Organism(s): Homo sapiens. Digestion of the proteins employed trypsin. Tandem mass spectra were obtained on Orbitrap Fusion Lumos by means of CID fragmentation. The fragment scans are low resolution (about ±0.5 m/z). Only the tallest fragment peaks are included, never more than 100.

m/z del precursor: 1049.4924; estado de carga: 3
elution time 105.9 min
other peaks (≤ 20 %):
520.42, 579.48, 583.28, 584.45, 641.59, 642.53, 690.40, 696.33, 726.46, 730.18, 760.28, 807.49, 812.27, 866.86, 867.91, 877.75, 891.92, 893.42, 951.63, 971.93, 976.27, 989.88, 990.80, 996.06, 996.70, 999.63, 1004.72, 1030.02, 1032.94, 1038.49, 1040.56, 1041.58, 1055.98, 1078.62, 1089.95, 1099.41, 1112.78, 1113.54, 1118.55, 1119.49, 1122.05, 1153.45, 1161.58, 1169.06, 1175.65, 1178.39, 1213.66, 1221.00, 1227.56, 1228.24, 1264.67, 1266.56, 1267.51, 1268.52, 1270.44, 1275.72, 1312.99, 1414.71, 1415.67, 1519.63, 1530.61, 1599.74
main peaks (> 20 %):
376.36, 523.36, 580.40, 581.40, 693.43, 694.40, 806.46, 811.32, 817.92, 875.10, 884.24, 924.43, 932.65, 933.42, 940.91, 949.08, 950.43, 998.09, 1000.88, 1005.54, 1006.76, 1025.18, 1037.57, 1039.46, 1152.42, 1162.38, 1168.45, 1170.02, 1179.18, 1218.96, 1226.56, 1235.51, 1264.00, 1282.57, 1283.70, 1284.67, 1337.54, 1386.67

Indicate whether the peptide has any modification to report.
Yes, it carries a TMT 6/10/11-plex tag on the N-terminus, phosphorylation on S12 and a TMT 6/10/11-plex tag on K24.

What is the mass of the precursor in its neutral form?
3145.455 Da, obtained as 3 × (m/z − 1.00728).

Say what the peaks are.
376.36 (y1), 523.36 (y2), 580.40 (y3), 693.43 (y4), 806.46 (y5), 893.42 (y6), 950.43 (y7), 1037.57 (y8), 1152.42 (y9), 1267.51 (y10), 1414.71 (y11), 884.24 (y14^2), 989.88 (y16^2), 583.28 (b3), 696.33 (b4), 811.32 (b5), 924.43 (b6), 1039.46 (b7), 520.42 (b7^2), 690.40 (b10^2), 866.86 (b13^2), 998.09 (b15^2), 1099.41 (b17^2), 1283.70 (b21^2), 1312.99 (b22^2), 1005.54 (y17-H3PO4^2), 1264.67 (b9-H2O), 1519.63 (b12-H3PO4), 760.28 (b12-H3PO4^2), 817.92 (b13-H3PO4^2), 949.08 (b15-H3PO4^2), 1089.95 (b17-H2O^2), 1078.62 (b18-H3PO4^2), 1118.55 (b18-H2O^2), 1122.05 (b19-H3PO4^2), 1178.39 (b20-H3PO4^2), 1235.51 (b21-H3PO4^2), 1264.00 (b22-H3PO4^2), 933.42 (y15^2 or y7-NH3), 1168.45 (b8 or y19^2), 1282.57 (b9 or y21^2), 581.40 (y3 M+1), 694.40 (y4 M+1), 807.49 (y5 M+1), 812.27 (b5 M+1), 1038.49 (y8 M+1), 1040.56 (b7 M+1), 1153.45 (y9 M+1), 1268.52 (y10 M+1)

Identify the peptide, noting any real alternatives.
#1 [+229.1629]-SHELDIDENPAS[+79.9663]DFDDSGSLLGFK[+229.1629], 99%